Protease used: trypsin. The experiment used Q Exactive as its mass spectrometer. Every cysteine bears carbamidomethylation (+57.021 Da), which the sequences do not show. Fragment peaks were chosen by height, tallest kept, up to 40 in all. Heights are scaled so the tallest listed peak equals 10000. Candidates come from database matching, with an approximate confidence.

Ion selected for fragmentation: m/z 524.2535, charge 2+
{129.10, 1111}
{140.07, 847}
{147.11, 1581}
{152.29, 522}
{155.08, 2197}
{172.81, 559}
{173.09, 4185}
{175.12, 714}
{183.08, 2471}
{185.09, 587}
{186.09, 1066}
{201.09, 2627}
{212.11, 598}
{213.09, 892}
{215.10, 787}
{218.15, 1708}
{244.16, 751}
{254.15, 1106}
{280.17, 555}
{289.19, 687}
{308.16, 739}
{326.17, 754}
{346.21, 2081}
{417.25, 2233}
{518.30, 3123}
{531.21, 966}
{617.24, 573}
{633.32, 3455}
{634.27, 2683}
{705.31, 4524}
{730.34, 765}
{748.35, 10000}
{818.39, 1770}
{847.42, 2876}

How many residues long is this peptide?
Number of residues: 11.

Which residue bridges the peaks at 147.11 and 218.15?
The spacing comes out at 71.04. That corresponds to alanine (A), residue mass 71.04.

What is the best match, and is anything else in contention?
EAVDDTAGAAK (99%)

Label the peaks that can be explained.
129.10: y(1)-H2O
147.11: y(1)
173.09: a(2)
183.08: b(2)-H2O
201.09: b(2)
215.10: int(VD)
218.15: y(2)
289.19: y(3)
308.16: y(7)-H2O^2
346.21: y(4)
417.25: y(5)
518.30: y(6)
633.32: y(7)
730.34: y(8)-H2O
748.35: y(8)
847.42: y(9)